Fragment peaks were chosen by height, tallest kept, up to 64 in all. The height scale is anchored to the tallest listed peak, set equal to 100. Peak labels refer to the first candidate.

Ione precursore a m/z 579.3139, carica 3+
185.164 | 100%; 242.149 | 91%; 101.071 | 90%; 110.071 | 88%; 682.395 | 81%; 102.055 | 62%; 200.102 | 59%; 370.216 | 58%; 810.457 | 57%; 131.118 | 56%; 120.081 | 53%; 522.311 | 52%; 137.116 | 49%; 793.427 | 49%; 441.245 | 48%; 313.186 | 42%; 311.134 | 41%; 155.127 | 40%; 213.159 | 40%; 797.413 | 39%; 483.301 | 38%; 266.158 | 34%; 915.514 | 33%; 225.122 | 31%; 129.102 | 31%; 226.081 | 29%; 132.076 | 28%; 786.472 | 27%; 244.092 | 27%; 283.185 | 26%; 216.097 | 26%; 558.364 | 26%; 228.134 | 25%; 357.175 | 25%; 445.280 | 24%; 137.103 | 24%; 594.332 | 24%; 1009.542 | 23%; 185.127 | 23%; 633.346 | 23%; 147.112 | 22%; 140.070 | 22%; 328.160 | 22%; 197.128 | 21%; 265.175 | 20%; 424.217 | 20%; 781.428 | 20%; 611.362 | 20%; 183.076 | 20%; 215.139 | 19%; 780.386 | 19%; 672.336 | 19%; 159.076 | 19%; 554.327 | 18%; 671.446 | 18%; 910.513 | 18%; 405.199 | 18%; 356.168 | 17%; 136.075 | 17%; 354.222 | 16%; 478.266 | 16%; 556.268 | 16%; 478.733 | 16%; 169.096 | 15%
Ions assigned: 147.112 = y1, 478.266 = y4, 781.428 = y6, 1009.542 = y8, 213.159 = b2, 129.102 = y1-H2O, 185.164 = a2, 102.055 = Imm-E, 120.081 = Imm-F, 136.075 = Imm-Y
Peptide candidates:
* LVINTE(cam)EVFRPYAK (0.35)
* other (0.65)
Neutral mass: 1734.920 Da

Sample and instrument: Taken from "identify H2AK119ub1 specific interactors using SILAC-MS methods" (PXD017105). The material is from Homo sapiens. SILAC-labelled 293T nuclear extract; pull-down with biotinylated H2A or H2AK119ub1 mononucleosomes on streptavidin beads; light and heavy eluates combined, in-gel digested; nano-LC-MS/MS on Easy nLC 1000 with Q Exactive. Experimental condition: strain: HEK293T; material: nuclear extract pull-down; extract: mononucleosome pull-down, in-gel digest; bait: H2AK119ub1 mononucleosome and unmodified H2A mononucleosome mixed. Protein cleavage by trypsin. Fragmentation: HCD; instrument: Q Exactive.